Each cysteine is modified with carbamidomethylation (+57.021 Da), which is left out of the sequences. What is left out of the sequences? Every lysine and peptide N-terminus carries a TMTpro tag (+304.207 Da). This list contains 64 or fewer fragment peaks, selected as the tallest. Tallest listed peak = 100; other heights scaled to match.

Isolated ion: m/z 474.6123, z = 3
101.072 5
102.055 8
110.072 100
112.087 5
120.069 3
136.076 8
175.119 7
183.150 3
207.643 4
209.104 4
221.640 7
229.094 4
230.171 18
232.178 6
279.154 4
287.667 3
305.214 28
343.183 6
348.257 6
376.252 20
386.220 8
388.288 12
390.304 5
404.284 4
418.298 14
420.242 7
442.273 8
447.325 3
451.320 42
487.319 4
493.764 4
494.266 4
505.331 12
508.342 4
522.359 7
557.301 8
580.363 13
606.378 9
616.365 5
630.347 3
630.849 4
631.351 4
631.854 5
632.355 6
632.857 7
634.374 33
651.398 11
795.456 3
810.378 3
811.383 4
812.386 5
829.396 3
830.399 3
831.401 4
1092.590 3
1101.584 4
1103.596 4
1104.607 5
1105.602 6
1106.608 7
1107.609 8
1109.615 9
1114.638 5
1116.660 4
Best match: ISEHAEK - 99%
Modifications: only the fixed ones
Chemical formula: C50[13C]14H106N12[15N]4O19
Calculated mass: 1420.8171 Da
Cleavages seen: 6 of 6
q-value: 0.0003
Observed mass: 1420.815 Da
Order not fixed by the main ion series: none
Peak annotations:
451.320	y1+
580.363	y2+
651.398	y3+
418.298	b1+
505.331	b2+
634.374	b3+
386.220	b4++
493.764	y6-H2O++
487.319	b2-H2O+
616.365	b3-H2O+
390.304	a1+
606.378	a3+
209.104	internal HA
102.055	imm(E)
110.072	imm(H)
305.214	whole tag
494.266	y6-H2O++ isotope

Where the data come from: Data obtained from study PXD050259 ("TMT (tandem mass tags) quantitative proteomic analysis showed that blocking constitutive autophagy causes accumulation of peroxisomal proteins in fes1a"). Biological source: Arabidopsis thaliana. Sample conditions: material: seedlings; medium: MS solid medium. The digesting enzyme was trypsin. Mass spectrometer: Q Exactive HF. Fragmentation method: HCD.